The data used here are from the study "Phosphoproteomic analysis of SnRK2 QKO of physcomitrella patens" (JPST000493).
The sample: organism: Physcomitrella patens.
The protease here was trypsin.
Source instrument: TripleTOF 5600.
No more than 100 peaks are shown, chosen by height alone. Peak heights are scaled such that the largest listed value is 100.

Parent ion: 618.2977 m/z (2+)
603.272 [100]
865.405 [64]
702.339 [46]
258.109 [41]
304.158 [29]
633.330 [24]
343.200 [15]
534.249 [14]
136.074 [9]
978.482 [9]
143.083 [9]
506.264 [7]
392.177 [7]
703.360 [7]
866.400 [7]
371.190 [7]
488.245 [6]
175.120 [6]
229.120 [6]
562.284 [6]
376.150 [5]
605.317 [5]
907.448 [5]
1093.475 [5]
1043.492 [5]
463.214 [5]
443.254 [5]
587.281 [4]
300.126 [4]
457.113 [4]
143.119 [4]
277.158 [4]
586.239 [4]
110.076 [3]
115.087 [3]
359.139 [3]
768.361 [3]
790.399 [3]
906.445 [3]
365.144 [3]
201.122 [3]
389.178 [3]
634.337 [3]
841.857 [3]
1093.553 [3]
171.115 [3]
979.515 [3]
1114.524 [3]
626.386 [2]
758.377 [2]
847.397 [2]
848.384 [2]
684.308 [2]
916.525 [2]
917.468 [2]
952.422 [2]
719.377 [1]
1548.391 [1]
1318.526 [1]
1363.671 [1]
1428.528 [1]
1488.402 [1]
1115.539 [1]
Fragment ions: y1 = 175.120, y2 = 304.158, y5 = 603.272, y6 = 702.339, y7 = 865.405, y8 = 978.482, b2 = 143.083, b3 = 258.109, b4 = 371.190, b5 = 534.249, b6 = 633.330, y5-NH3 = 586.239, y7-H2O = 847.397, y7-NH3 = 848.384, a2 = 115.087, a4 = 343.200, a5 = 506.264, immonium Y = 136.074, b6 13C = 634.337
Match: AADLYVPSDER, very strong
Modifications: none
Monoisotopic mass: 1234.5830 Da
Bonds covered: 7 of 10
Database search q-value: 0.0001
Neutral mass: 1234.581 Da
Residues the ladder does not order: P7-D9